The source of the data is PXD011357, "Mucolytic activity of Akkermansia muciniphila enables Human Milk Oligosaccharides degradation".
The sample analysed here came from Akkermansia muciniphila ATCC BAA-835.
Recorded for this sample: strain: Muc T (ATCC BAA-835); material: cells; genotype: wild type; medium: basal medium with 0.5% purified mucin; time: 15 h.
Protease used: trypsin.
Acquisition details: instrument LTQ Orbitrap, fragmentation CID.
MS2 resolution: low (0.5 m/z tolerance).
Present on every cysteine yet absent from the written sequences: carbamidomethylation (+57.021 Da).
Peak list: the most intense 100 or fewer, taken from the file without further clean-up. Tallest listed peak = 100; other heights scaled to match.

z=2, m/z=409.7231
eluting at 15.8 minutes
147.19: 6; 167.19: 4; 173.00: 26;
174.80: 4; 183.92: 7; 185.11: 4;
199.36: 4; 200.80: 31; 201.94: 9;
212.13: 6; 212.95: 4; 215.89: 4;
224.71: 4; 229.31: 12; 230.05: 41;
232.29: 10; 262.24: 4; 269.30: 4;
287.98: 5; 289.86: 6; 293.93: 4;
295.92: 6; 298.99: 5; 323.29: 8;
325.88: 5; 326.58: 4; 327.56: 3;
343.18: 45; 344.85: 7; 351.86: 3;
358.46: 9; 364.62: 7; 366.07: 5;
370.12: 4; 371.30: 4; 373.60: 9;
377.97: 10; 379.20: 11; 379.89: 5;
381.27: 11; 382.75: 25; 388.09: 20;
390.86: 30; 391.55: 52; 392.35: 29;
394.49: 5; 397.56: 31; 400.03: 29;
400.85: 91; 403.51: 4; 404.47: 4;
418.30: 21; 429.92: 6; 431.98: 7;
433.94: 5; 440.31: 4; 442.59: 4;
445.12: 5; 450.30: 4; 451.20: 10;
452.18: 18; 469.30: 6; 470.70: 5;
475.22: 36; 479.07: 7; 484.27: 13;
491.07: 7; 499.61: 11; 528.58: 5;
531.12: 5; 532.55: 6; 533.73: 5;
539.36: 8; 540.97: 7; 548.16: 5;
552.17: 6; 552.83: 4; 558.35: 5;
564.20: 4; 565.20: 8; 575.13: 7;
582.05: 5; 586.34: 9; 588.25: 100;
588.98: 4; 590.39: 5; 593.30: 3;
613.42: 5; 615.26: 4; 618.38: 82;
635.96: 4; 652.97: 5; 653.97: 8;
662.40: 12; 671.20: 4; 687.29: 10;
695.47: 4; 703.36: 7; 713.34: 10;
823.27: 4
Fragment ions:
y4 418.30
y5 +I 531.12
y6 +S 618.38
b3 +SIS 287.98
y7-H2O 713.34
a2 173.00
parent-H2O^2 400.85
Sequences that fit:
1) SISIGEGR 75%
2) NDLSGAIK at M+1 5%
3) other 20%
Measured neutral mass: 817.432 Da